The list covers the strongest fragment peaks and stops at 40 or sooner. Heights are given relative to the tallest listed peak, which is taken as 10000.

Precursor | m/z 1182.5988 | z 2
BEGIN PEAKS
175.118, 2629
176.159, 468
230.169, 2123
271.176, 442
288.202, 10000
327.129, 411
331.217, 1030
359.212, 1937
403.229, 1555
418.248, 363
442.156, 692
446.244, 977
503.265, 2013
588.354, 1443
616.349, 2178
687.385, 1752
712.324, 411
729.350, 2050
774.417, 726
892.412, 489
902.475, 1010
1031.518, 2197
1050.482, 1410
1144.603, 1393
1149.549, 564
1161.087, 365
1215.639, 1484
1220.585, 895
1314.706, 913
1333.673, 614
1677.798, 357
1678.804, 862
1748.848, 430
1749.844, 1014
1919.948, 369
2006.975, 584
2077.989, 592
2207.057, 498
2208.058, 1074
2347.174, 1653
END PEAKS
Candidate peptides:
* [+229.1629]-ESGIASQEIAVGTYPGGDDIR, probability 0.99
Mods: a TMT 6/10/11-plex tag on the N-terminus
Elemental formula: C98[13C]4H163N26[15N]O37
Intensity explained: 86%
Bond coverage: 16 of 20
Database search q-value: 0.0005
Protein match: Fibronectin type-III domain-containing protein (NEMVEDRAFT_v1g242265, A7S1W3)
Location: 2686-2706
Observed mass: 2363.183 Da
Assigned peaks: 175.118 y1 | 230.169 whole tag | 271.176 y2-NH3 | 288.202 y2 | 327.129 int(PGGD) | 331.217 a1 | 359.212 b1 | 403.229 y3 | 418.248 a2 | 442.156 int(PGGDD) | 446.244 b2 | 503.265 b3 | 588.354 a4 | 616.349 b4 | 687.385 b5 | 712.324 y7-NH3 | 729.350 y7 | 774.417 b6 | 892.412 y8 | 902.475 b7 | 1031.518 b8 | 1050.482 y10 | 1144.603 b9 | 1149.549 y11 | 1215.639 b10 | 1220.585 y12 | 1314.706 b11 | 1333.673 y13 | 1677.798 y16 | 1748.848 y17

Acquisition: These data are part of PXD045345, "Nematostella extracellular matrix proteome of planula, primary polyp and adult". In terms of species, the sample is from Nematostella vectensis. The sample: material: decellularized mesoglea (extracellular matrix). Proteolysis: trypsin. These spectra were measured on Q Exactive.